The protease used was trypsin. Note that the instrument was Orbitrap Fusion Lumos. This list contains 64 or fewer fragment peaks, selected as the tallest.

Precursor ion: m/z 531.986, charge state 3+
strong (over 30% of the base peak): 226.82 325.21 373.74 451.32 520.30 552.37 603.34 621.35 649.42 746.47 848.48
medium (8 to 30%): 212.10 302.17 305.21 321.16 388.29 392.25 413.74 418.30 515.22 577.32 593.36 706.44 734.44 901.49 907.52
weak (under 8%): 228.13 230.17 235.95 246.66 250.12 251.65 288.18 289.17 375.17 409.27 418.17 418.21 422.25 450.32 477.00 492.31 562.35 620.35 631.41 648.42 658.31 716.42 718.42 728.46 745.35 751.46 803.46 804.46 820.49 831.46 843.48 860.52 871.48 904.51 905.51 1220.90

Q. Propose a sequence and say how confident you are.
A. [+304.2071]-SQTINPPTK[+304.2071]
Match probability: 0.99

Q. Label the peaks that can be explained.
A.
212.10: int NP
228.13: int IN
305.21: whole tag
325.21: y3++
373.74: y4++
392.25: b1+
422.25: y5-NH3++
451.32: y1+
492.31: a2+
520.30: b2+
552.37: y2+
593.36: a3+
603.34: b3-H2O+
621.35: b3+
631.41: y3-H2O+
649.42: y3+
706.44: a4+
716.42: b4-H2O+
728.46: y4-H2O+
734.44: b4+
746.47: y4+
820.49: a5+
831.46: b5-NH3+
843.48: y5-NH3+
848.48: b5+
860.52: y5+

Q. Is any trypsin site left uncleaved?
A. No, none.